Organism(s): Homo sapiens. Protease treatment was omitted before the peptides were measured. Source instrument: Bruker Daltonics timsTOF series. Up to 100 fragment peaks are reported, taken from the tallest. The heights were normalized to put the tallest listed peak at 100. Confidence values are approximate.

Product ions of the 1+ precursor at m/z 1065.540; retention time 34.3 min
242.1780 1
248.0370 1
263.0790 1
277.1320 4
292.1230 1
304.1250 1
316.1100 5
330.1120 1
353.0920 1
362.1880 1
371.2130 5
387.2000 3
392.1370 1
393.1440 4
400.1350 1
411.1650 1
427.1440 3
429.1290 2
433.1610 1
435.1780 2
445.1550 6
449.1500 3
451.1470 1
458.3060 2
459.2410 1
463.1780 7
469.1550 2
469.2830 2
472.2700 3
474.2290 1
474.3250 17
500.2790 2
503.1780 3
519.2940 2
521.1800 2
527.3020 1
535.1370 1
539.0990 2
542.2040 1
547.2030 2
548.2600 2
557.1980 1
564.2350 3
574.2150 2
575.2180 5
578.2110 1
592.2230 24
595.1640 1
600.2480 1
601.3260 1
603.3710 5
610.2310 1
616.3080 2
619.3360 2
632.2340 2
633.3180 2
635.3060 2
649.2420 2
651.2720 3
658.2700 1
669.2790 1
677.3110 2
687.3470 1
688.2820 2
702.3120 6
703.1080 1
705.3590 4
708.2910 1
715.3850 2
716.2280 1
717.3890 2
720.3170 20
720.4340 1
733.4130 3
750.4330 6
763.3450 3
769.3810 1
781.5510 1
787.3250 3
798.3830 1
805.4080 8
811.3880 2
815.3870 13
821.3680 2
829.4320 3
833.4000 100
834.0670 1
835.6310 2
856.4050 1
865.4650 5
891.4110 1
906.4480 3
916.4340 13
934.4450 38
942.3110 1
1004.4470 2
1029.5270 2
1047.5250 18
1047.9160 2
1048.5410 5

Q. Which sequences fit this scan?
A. AEDFEKLTL [very strong, 99%]

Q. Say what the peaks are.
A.
474.33 y4
603.37 y5
750.43 y6
865.47 y7
316.11 b3
463.18 b4
592.22 b5
720.32 b6
833.40 b7
934.45 b8
733.41 y6-NH3
574.22 b5-H2O
702.31 b6-H2O
815.39 b7-H2O
916.43 b8-H2O
435.18 a4
564.24 a5
805.41 a7
906.45 a8
1047.53 precursor-H2O
392.14 internal-EDF
472.27 internal-EKLT
521.18 internal-EDFE
1048.54 precursor-H2O isotope

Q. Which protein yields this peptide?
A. Disintegrin and metalloproteinase domain-containing protein 9 (ADAM9, Q13443), residues 387 to 395.